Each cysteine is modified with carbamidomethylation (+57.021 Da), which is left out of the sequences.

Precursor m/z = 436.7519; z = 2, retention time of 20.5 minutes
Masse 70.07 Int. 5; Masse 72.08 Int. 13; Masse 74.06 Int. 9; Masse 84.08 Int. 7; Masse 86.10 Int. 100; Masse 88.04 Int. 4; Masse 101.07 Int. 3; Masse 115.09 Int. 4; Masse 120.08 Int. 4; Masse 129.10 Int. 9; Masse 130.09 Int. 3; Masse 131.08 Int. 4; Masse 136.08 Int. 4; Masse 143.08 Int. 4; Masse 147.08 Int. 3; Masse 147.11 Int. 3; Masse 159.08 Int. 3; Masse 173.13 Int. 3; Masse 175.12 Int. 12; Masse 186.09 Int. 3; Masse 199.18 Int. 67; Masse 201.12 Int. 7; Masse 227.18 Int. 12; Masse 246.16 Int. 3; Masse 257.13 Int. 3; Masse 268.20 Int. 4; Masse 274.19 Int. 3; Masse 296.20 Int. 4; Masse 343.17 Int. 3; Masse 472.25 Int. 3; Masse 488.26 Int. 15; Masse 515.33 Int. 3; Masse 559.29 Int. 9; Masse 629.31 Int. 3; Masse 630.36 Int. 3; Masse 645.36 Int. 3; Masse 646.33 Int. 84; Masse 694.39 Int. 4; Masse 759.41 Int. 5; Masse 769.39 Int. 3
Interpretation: LISAGANAR, near certain, 99%
Formula: C36H65N13O12; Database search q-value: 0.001
What each peak is:
86.10  L/I immonium
131.08  internal SA-CO
159.08  internal SA
173.13  internal IS-CO
175.12  y1
186.09  internal AN
199.18  a2
201.12  internal IS
227.18  b2
246.16  y2
257.13  internal ANA
296.20  b3-H2O
343.17  y3-NH3
488.26  y5
559.29  y6
629.31  y7-NH3
646.33  y7
759.41  y8

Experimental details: The sample originates from Burkholderia sp. H5.7(2011). Sample details: strain: SRS-46; genome: SAMN08567954; material: cells; treatment: untreated (no uranium); dose: 0 µM uranium; time: 1 day; medium: 4 M medium with 0.04% yeast extract. Proteins were proteolysed with trypsin. Instrument: Q Exactive.